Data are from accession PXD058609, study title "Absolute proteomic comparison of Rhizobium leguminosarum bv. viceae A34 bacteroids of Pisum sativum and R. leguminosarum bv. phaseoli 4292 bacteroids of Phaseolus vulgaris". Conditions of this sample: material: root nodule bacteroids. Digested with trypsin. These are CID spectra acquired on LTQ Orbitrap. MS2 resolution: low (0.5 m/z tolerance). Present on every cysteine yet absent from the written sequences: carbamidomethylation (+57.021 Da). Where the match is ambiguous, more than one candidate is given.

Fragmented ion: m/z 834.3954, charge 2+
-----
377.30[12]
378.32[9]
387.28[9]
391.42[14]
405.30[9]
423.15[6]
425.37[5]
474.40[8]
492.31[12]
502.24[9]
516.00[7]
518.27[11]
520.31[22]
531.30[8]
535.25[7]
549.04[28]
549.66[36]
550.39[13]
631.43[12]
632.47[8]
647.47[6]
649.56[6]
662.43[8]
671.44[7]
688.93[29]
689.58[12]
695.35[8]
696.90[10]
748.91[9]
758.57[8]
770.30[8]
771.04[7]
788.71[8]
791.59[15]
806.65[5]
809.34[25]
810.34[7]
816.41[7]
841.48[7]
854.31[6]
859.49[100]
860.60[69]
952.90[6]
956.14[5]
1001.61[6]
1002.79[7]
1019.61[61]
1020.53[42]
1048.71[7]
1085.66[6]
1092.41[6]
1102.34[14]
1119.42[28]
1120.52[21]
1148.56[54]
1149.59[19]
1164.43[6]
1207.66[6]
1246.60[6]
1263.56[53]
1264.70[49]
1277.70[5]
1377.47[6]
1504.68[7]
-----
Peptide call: AGYLDECPNVGTMLK, 99%
Monoisotopic mass: 1666.7695 Da | Share of listed intensity explained: 70% | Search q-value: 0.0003 | Source protein: Choline ABC transporter substrate-binding protein (HB770_18000, A0A2L1D256) | Location: 240-254 | Taxon: Rhizobium leguminosarum | Precursor neutral mass: 1666.776 Da | Residues the ladder does not order: A1-G2, P8-V10, M13-K15
Assigned peaks: {"a4": 377.30, "b4-H2O": 387.28, "y3": 391.42, "b4": 405.30, "y4-H2O": 474.40, "y4": 492.31, "b5-H2O": 502.24, "b5": 520.31, "y5-H2O": 531.30, "y5": 549.66, "b6-H2O or y6-NH3": 631.43, "y12++": 688.93, "y13++": 770.30, "b7": 809.34, "b7 iso1": 810.34, "y8-H2O": 841.48, "y8": 859.49, "y8 iso1": 860.60, "y9-H2O": 1001.61, "y9": 1019.61, "b10-NH3": 1102.34, "b10": 1119.42, "b10 iso1": 1120.52, "y10": 1148.56, "y10 iso1": 1149.59, "y11-NH3": 1246.60, "y11": 1263.56, "y11 iso1": 1264.70, "b12": 1277.70, "b14-NH3": 1504.68}